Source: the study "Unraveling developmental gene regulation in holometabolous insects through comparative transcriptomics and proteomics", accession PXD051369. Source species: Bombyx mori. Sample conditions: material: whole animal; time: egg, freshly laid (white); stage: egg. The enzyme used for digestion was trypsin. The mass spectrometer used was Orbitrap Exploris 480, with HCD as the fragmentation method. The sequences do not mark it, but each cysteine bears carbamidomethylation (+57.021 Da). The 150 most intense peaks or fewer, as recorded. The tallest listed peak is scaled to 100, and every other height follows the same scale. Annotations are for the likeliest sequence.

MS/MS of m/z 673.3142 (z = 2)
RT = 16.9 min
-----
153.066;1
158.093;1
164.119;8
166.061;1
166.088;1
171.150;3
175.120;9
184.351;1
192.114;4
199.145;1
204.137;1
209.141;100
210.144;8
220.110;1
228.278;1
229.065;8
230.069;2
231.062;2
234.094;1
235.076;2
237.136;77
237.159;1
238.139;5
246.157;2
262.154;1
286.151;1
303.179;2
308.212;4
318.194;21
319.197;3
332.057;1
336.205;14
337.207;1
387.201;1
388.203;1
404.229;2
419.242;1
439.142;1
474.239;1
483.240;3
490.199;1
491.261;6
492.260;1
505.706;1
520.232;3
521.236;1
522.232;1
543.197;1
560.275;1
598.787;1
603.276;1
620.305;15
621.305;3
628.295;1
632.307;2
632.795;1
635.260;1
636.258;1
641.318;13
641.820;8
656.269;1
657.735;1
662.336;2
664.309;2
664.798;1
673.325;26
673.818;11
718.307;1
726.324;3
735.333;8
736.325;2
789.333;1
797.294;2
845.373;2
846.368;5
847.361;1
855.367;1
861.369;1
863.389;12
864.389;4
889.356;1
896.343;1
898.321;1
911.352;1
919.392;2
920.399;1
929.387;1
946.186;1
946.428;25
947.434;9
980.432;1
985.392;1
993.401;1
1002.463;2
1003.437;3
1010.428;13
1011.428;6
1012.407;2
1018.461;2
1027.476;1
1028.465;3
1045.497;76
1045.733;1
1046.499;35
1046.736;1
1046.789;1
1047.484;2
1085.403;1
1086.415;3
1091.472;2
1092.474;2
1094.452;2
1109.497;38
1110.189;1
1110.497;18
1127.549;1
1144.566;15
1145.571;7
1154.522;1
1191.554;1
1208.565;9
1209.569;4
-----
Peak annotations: 175.120 [y1], 303.179 [y2], 404.229 [y3], 491.261 [y4], 620.305 [y5], 735.333 [y6], 863.389 [y7], 1010.428 [y8], 1109.497 [y9], 1208.565 [y10], 237.136 [b2], 336.205 [b3], 483.240 [b4], 726.324 [b6], 855.367 [b7], 522.232 [b9^2], 158.093 [y1-NH3], 286.151 [y2-NH3], 387.201 [y3-NH3], 474.239 [y4-NH3], 603.276 [y5-NH3], 718.307 [y6-NH3], 845.373 [y7-H2O], 846.368 [y7-NH3], 946.428 [y8-CH4SO], 993.401 [y8-NH3], 1045.497 [y9-CH4SO], 1091.472 [y9-H2O], 1092.474 [y9-NH3], 1144.566 [y10-CH4SO], 1191.554 [y10-NH3], 318.194 [b3-H2O], 419.242 [b4-CH4SO], 209.141 [a2], 308.212 [a3], 641.318 [p-CH4SO^2], 664.309 [p-H2O^2], 664.798 [p-NH3^2], 171.150 [VV-CO internal], 199.145 [VV internal], 490.199 [VM(+15.99)QD internal], 210.144 [a2 isotope], 238.139 [b2 isotope], 319.197 [b3-H2O isotope], 337.207 [b3 isotope], 492.260 [y4 isotope], 621.305 [y5 isotope], 641.820 [p-CH4SO^2 isotope], 864.389 [y7 isotope], 947.434 [y8-CH4SO isotope], 1011.428 [y8 isotope], 1046.499 [y9-CH4SO isotope], 1110.497 [y9 isotope], 1145.571 [y10-CH4SO isotope], 1209.569 [y10 isotope]
Plausible peptides:
1. HVVM(+15.99)QDESTQR, confident
Modified residues: oxidation on M4
Elemental formula: C53H88N18O21S
Mass error: +3.4 ppm
Bonds covered: 10 of 10
Observed mass: 1344.614 Da
Cleavage: one end was not made by the enzyme